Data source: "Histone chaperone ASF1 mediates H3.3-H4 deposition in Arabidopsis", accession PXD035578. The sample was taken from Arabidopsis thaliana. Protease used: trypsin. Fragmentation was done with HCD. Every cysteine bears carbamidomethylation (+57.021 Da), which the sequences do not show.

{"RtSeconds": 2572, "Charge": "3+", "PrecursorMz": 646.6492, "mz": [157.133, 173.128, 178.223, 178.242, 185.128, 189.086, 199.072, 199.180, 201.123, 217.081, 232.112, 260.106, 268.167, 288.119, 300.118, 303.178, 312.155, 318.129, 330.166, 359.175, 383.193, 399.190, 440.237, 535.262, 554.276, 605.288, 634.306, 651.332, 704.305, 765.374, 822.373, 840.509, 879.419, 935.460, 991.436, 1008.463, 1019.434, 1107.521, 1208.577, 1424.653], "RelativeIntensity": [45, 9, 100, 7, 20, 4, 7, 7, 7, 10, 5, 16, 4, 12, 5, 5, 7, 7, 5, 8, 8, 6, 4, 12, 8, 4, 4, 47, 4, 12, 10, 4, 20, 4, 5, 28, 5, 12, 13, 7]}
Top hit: AIESISETVENNPGGHQR 99%
Monoisotopic mass: 1936.9239 Da
Mass error: +1.0 ppm
Cleavages seen: 11 of 17
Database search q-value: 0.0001
Observed mass: 1936.926 Da
Order taken from the database: A1-I2, E3-I5, S6-E7, Q17-R18
Assigned peaks:
303.178 y2
440.237 y3
554.276 y5
651.332 y6
765.374 y7
383.193 y7++
879.419 y8
1008.463 y9
1107.521 y10
1208.577 y11
1424.653 y13
185.128 b2
634.306 y6-NH3
991.436 y9-NH3
157.133 a2
173.128 internal-SI-CO
189.086 internal-ES-CO
199.072 internal-ES-H2O
201.123 internal-SI
217.081 internal-ES
300.118 internal-SET-H2O
312.155 internal-IES-H2O
318.129 internal-SET
330.166 internal-IES